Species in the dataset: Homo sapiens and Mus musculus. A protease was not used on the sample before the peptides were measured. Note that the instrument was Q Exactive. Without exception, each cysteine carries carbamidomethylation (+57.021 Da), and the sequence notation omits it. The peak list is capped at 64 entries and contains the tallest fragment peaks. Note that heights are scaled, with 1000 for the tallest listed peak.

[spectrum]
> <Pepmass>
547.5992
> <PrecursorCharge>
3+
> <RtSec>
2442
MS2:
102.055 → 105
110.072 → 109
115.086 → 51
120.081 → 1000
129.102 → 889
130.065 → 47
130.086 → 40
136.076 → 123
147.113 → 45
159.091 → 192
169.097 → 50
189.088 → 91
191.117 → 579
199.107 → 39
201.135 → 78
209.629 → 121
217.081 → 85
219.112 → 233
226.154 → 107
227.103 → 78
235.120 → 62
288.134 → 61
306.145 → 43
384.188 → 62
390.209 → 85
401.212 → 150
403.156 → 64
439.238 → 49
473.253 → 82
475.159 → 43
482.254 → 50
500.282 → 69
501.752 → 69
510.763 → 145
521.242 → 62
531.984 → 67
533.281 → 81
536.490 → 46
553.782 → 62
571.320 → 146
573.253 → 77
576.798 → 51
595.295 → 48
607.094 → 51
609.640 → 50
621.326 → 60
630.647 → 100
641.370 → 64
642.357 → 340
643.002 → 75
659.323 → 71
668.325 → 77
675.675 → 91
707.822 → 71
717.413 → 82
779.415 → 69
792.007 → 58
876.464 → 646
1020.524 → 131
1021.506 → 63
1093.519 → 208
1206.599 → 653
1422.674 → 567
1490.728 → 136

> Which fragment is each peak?
- immonium E, 102.055
- immonium H, 110.072
- immonium F, 120.081
- immonium W, 159.091
- internal-SE-CO, 189.088
- a2, 191.117
- internal-SE, 217.081
- b2, 219.112
- internal-PH, 235.120
- b3-H2O, 288.134
- b3, 306.145
- y3-NH3, 384.188
- y7++, 390.209
- y3, 401.212
- y9-H2O++, 473.253
- y9++, 482.254
- y4, 500.282
- y10++, 510.763
- y5, 571.320
- y11-NH3++, 595.295
- y6, 642.357
- y12-H2O++, 659.323
- y12++, 668.325
- y7, 779.415
- y8, 876.464
- y10, 1020.524
- y11, 1206.599
- y13, 1422.674

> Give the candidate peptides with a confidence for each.
AFSEWGSPHAAVPRE
Certainty: very strong

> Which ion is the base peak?
m/z 120.081 is due to immonium F, that is, the immonium ion of phenylalanine.

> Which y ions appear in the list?
y3, y4, y5, y6, y7, y8, y9, y10, y11, y12 and y13.